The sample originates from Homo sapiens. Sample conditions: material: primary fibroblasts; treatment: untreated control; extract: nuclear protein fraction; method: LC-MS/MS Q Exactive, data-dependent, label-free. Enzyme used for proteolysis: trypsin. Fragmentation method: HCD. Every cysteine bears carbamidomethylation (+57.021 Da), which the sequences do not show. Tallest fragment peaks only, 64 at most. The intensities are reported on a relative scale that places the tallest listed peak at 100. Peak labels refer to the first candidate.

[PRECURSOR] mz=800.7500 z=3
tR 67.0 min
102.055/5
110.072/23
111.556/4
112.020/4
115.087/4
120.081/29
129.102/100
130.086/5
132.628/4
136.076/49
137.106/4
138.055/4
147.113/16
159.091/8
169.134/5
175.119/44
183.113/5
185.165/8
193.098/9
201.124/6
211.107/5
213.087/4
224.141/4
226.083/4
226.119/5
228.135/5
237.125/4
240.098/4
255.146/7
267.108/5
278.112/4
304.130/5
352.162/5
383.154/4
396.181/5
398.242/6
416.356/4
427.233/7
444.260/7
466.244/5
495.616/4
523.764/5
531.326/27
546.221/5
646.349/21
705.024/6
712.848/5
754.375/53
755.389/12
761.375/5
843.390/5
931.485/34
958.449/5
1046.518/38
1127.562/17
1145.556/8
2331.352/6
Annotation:
y1+ 175.119
y4+ 531.326
y5+ 646.349
y6+ 761.375
y8+ 931.485
y8++ 466.244
y9+ 1046.518
y9++ 523.764
y10-H2O+ 1127.562
b13-NH3++ 755.389
imm(E) 102.055
imm(H) 110.072
imm(F) 120.081
imm(W) 159.091
Proposed sequence: KFTGIKHEWQVN[+0.9840]GLDDIKDR
Conf.: 90%
Elemental formula: C107H166N30O33
Calculated mass: 2399.2234 Da
Precursor error: +2.0 ppm
Intensity explained: 39%
Neutral mass: 2399.228 Da
Residues the ladder does not order: K1-V11, G13-L14, I17-D19